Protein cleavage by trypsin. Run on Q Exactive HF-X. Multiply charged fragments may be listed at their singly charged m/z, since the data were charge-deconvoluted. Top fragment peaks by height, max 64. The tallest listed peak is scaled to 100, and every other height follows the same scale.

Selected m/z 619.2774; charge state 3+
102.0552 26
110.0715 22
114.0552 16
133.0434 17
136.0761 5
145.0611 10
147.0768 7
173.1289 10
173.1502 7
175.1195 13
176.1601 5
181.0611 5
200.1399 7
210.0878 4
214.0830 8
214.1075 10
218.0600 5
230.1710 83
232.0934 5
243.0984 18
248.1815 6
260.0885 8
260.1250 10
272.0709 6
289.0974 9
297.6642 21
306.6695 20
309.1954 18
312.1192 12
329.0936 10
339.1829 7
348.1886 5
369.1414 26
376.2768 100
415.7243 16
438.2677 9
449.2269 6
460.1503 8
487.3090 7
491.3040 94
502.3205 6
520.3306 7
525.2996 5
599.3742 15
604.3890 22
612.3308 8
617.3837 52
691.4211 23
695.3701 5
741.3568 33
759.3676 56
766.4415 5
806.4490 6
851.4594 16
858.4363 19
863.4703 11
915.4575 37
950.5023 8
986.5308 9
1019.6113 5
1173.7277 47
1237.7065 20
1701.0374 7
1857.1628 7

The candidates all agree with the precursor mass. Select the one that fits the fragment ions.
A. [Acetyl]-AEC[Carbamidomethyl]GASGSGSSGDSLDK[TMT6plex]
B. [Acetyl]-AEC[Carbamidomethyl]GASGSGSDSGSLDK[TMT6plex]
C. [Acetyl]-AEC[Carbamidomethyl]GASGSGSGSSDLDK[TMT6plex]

A, [Acetyl]-AEC[Carbamidomethyl]GASGSGSSGDSLDK[TMT6plex]. Count of matched b and y ions: 10 for A, 8 for B and 8 for C.

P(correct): 0.99
Annotation: 376.28 y1 +K[TMT6plex], 491.30 y2 +D, 604.39 y3 +L, 691.42 y4 +S, 806.45 y5 +D, 863.47 y6 +G, 950.50 y7 +S, 114.06 b1 +[Acetyl]-A, 243.10 b2 +E, 460.15 b4 +C[Carbamidomethyl]G, 214.08 int(SGS-H2O), 232.09 int(SGS), 260.09 int(SGD), 289.10 int(C[Carbamidomethyl]GA), 102.06 Imm-E, 133.04 Imm-C(cam), 230.17 whole tag